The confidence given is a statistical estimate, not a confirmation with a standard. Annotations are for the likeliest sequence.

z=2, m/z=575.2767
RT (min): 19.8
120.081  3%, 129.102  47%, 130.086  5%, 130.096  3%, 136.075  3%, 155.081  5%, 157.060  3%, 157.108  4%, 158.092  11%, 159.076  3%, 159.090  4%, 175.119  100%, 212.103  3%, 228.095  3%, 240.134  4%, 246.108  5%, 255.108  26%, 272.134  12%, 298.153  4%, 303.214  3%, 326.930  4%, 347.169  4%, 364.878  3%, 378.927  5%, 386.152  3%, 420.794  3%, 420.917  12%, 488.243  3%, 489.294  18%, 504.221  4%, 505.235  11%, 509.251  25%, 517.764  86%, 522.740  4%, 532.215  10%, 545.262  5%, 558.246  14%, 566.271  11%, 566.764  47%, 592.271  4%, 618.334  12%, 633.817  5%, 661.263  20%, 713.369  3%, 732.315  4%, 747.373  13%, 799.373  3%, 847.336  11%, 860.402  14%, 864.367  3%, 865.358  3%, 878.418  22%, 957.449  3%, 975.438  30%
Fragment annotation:
y1	175.119
y2	303.214
y3	489.294
y4	618.334
y5	747.373
y6	878.418
y7 2+	517.764
b2	272.134
b4	532.215
b5	661.263
b6	847.336
b7	975.438
y1-H2O	157.108
y1-NH3	158.092
y6-H2O	860.402
y7-NH3 2+	509.251
b2-NH3	255.108
b3-NH3	386.152
a4	504.221
p-H2O 2+	566.271
p-NH3 2+	566.764
immonium W	159.090
Top hit: DRMEEWKR - 99%
Mods: none
Mass error: -0.7 ppm
Explained intensity: 72%
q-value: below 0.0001
Neutral mass: 1148.539 Da

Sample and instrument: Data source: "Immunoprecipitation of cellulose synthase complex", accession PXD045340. Derived from Arabidopsis thaliana. Sample conditions: material: seedlings; genotype: expressing LTi6b-GFP; treatment: control bait LTi6b-GFP; time: 10 days old; extract: GFP-Trap immunoprecipitation, on-bead trypsin digest. The proteins were cleaved with trypsin. The fragmentation method was HCD, and the measurements were made on Q Exactive.